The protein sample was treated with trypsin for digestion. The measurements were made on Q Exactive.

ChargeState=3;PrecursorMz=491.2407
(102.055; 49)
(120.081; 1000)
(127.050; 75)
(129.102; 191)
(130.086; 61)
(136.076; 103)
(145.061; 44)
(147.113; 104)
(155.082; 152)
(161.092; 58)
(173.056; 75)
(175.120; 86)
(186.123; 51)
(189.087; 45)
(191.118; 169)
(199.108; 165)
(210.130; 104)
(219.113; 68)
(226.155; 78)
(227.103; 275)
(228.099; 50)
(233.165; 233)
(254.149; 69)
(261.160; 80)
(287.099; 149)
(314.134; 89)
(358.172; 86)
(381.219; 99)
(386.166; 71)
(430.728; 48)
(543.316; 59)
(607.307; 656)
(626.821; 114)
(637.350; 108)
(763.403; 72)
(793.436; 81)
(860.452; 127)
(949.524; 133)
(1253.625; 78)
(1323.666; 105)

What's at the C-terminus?
The residue is lysine (K).

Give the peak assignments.
147.113: y1; 381.219: y3; 607.307: y5; 763.403: y7; 860.452: y8; 430.728: y8++; 173.056: b2; 287.099: b3; 386.166: b4; 129.102: y1-H2O; 130.086: y1-NH3; 145.061: a2; 358.172: a4; 155.082: internal PG; 199.108: internal PE-CO; 227.103: internal PE; 254.149: internal PGV; 314.134: internal PES; 102.055: imm. E; 120.081: imm. F

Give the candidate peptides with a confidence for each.
GDNVPEPGVPESFK 0.99

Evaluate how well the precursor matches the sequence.
The calculated m/z equals 491.2403; accordingly, the error equals +0.8 ppm.